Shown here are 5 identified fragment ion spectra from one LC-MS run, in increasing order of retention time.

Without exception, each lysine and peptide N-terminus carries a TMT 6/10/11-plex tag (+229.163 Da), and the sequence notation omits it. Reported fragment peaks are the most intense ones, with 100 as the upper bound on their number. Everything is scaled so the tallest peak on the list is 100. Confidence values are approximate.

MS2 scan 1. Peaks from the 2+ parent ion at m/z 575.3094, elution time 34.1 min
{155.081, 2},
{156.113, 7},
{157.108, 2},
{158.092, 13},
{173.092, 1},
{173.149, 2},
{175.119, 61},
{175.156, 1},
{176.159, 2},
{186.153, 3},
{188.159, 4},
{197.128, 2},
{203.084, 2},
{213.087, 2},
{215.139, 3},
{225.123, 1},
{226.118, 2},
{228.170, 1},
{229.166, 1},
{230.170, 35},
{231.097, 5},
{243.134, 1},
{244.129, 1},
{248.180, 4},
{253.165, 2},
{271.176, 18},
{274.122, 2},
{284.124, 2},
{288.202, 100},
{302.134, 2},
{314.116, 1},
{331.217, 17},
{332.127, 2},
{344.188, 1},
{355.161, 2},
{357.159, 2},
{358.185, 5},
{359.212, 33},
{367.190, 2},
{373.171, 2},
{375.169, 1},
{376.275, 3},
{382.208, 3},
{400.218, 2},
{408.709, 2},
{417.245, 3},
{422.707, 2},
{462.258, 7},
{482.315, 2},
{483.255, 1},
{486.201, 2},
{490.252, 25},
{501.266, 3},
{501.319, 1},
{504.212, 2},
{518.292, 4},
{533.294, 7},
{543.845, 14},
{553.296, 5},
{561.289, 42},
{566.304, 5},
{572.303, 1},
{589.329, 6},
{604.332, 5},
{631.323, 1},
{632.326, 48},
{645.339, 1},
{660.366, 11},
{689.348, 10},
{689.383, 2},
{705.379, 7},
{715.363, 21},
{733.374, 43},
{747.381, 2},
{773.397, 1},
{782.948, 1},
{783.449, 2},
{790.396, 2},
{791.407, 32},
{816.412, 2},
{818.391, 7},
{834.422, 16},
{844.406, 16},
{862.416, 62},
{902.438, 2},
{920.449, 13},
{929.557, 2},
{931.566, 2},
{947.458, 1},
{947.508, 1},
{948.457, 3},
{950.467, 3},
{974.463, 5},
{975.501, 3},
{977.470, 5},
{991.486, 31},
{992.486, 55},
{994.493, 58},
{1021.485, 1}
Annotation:
175.119: y1 +R
288.202: y2 +I
417.245: y3 +E
518.292: y4 +T
589.329: y5 +A
660.366: y6 +A
791.407: y7 +M
359.212: b1 +E
490.252: b2 +M
561.289: b3 +A
632.326: b4 +A
733.374: b5 +T
862.416: b6 +E
975.501: b7 +I
157.108: y1-H2O
158.092: y1-NH3
271.176: y2-NH3
400.218: y3-NH3
501.266: y4-NH3
572.303: y5-NH3
773.397: y7-H2O
715.363: b5-H2O
844.406: b6-H2O
331.217: a1
462.258: a2
533.294: a3
604.332: a4
705.379: a5
834.422: a6
947.508: a7
566.304: precursor-H2O²⁺
155.081: int AT-H2O
173.092: int AT
203.084: int MA
213.087: int TE-H2O
215.139: int EI-CO
225.123: int EI-H2O
226.118: int AAT-H2O
231.097: int TE
243.134: int EI
244.129: int AAT
274.122: int MAA
284.124: int ATE-H2O
302.134: int ATE
373.171: int AATE
375.169: int MAAT
230.170: whole tag
Leading candidate: EMAATEIR
Match confidence: very high, 99%

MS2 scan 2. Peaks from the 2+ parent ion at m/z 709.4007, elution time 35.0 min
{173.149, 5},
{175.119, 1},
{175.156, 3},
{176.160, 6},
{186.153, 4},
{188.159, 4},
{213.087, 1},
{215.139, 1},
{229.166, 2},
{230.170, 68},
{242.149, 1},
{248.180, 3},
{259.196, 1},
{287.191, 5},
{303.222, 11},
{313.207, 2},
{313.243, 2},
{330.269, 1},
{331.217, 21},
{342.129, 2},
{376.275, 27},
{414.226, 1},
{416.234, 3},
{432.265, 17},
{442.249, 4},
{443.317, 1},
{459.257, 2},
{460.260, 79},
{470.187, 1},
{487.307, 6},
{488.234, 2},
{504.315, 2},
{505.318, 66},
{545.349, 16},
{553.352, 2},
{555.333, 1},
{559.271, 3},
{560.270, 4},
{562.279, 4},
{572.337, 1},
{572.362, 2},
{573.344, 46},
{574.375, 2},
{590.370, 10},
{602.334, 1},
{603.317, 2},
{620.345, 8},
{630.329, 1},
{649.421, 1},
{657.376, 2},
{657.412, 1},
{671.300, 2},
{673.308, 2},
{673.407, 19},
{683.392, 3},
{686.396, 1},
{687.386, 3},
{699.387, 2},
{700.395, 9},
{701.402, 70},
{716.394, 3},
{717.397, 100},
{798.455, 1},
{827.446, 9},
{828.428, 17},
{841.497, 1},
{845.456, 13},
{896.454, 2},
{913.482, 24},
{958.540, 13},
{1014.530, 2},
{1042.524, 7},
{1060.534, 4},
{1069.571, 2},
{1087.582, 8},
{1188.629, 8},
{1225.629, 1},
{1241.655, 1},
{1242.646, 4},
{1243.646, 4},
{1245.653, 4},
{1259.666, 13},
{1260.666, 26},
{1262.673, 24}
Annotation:
376.275: y1 +K
505.318: y2 +E
620.345: y3 +D
717.397: y4 +P
845.456: y5 +Q
958.540: y6 +I
1087.582: y7 +E
331.217: b1 +T
460.260: b2 +E
573.344: b3 +I
701.402: b4 +Q
798.455: b5 +P
913.482: b6 +D
1042.524: b7 +E
487.307: y2-H2O
602.334: y3-H2O
603.317: y3-NH3
699.387: y4-H2O
827.446: y5-H2O
828.428: y5-NH3
414.226: y5-H2O²⁺
1069.571: y7-H2O
442.249: b2-H2O
555.333: b3-H2O
683.392: b4-H2O
896.454: b6-NH3
303.222: a1
432.265: a2
545.349: a3
673.407: a4
1014.530: a7
700.395: precursor-H2O²⁺
213.087: int PD
242.149: int IQ
342.129: int PDE
470.187: int QPDE
230.170: whole tag
Leading candidate: TEIQPDEK
Match confidence: very high, 99%

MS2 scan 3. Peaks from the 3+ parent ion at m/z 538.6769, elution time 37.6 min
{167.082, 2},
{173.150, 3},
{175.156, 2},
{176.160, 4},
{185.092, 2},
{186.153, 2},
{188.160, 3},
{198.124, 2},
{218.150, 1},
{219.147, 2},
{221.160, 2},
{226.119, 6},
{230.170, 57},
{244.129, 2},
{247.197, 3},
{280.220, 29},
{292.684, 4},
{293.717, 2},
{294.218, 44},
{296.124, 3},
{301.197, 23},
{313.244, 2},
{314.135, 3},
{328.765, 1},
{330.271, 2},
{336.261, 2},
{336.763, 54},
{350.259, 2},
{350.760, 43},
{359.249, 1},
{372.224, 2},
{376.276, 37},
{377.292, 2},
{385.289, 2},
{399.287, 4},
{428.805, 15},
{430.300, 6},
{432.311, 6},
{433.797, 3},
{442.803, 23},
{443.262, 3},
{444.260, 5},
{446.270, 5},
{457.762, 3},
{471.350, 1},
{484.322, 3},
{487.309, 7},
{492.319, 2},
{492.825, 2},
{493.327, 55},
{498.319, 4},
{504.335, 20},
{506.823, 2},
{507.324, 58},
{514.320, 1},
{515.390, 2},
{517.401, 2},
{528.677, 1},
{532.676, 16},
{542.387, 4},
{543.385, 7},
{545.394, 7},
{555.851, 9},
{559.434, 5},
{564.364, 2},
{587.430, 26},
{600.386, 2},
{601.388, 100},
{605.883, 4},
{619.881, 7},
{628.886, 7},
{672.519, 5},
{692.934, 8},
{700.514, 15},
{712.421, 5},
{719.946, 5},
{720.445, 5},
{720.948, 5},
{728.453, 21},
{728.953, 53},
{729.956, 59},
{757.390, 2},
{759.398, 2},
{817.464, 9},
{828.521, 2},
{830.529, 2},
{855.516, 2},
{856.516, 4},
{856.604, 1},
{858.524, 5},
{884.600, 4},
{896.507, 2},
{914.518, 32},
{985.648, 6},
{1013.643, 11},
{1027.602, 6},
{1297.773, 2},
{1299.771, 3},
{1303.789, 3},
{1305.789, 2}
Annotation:
376.276: y1 +K
504.335: y2 +Q
601.388: y3 +P
301.197: y3²⁺
817.464: y5 +SE
914.518: y6 +P
457.762: y6²⁺
1027.602: y7 +L
587.430: b1 +K
294.218: b1²⁺
700.514: b2 +L
350.760: b2²⁺
399.287: b3²⁺ +P
884.600: b4 +S
442.803: b4²⁺
1013.643: b5 +E
507.324: b5²⁺
555.851: b6²⁺ +P
619.881: b7²⁺ +Q
359.249: y1-NH3
487.309: y2-NH3
292.684: y3-NH3²⁺
712.421: y4-H2O
896.507: y6-H2O
433.797: b4-H2O²⁺
498.319: b5-H2O²⁺
559.434: a1
672.519: a2
856.604: a4
985.648: a5
532.676: precursor-H2O³⁺
167.082: int PS-H2O
185.092: int PS
198.124: int PQ-CO
226.119: int PQ
296.124: int PSE-H2O
314.135: int PSE
230.170: whole tag
Leading candidate: KLPSEPQK
Match confidence: very high, 99%

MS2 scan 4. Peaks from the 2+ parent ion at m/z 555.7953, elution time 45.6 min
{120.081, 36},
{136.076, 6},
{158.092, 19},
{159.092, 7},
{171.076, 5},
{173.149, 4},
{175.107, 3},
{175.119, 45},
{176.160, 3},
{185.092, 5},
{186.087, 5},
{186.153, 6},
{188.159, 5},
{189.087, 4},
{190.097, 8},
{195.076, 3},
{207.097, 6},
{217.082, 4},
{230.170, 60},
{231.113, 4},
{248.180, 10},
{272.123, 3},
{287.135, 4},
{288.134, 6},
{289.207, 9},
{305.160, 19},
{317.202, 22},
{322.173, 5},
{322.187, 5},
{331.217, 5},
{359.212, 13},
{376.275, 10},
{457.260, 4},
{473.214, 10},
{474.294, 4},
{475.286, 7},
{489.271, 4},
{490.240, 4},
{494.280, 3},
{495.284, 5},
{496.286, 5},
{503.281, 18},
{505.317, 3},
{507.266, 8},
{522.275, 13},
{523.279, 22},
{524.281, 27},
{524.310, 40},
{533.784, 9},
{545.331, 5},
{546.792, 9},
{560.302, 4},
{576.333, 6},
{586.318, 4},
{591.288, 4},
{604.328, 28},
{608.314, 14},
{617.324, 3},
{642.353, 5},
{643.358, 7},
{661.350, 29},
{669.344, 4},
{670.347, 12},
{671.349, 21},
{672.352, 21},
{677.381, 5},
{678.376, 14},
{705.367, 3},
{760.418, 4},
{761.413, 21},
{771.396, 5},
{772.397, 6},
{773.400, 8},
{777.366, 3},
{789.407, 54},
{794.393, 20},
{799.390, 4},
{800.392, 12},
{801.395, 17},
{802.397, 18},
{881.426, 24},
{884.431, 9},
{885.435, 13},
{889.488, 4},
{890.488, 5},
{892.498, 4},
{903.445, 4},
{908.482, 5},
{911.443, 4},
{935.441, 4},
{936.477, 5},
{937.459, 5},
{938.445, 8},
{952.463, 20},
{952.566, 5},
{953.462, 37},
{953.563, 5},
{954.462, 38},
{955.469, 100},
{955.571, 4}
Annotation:
175.119: y1 +R
322.187: y2 +F
507.266: y4 +GQ
608.314: y5 +T
794.393: y6 +W
317.202: b1 +S
503.281: b2 +W
604.328: b3 +T
661.350: b4 +G
789.407: b5 +Q
936.477: b6 +F
158.092: y1-NH3
305.160: y2-NH3
490.240: y4-NH3
591.288: y5-NH3
777.366: y6-NH3
586.318: b3-H2O
771.396: b5-H2O
289.207: a1
475.286: a2
576.333: a3
761.413: a5
908.482: a6
546.792: precursor-H2O²⁺
287.135: int TGQ
473.214: int WTGQ
120.081: immonium F
159.092: immonium W
230.170: whole tag
Leading candidate: SWTGQFR
Match confidence: very high, 99%

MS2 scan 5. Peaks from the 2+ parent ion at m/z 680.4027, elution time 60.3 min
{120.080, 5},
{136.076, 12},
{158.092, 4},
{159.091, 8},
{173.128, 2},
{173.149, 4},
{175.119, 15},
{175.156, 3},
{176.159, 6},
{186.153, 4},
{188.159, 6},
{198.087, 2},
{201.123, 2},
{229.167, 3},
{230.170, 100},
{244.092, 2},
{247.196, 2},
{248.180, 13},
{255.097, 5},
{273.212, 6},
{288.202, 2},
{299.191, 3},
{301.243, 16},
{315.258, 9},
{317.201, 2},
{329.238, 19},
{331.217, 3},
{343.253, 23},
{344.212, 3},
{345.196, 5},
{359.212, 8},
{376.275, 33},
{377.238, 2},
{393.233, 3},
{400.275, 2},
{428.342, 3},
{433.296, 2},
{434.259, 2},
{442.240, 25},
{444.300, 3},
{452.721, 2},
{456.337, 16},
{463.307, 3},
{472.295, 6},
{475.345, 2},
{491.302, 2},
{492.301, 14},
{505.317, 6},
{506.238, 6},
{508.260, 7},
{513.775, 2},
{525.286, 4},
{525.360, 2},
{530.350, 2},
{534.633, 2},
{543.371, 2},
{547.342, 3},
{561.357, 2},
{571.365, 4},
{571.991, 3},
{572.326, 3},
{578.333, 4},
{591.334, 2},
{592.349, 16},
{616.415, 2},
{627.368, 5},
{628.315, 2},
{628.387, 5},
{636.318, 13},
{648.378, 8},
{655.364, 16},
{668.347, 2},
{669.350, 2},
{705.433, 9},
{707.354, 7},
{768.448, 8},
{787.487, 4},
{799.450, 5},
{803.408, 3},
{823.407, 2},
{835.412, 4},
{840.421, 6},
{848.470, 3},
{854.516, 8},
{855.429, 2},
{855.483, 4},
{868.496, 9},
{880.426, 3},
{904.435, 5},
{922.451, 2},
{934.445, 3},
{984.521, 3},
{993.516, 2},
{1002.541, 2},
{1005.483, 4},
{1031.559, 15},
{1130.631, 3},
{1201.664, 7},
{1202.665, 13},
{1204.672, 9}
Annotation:
376.275: y1 +K
505.317: y2 +E
592.349: y3 +S
705.433: y4 +I
868.496: y5 +Y
1031.559: y6 +Y
329.238: b1 +V
492.301: b2 +Y
655.364: b3 +Y
768.448: b4 +I
855.483: b5 +S
984.521: b6 +E
344.212: y4-H2O²⁺
301.243: a1
627.368: a3
136.076: immonium Y
230.170: whole tag
Leading candidate: VYYISEK
Match confidence: high, 90%

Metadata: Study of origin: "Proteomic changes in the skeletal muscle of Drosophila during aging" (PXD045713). Taxonomy: Drosophila melanogaster. Conditions of this sample: run type: fraction series; strain: w1118; material: thorax (skeletal muscle), male; mixed conditions: age 1 week and 8 weeks; fraction: 1. For digestion, trypsin was used. The spectra come from Orbitrap Fusion, and fragmentation was by HCD.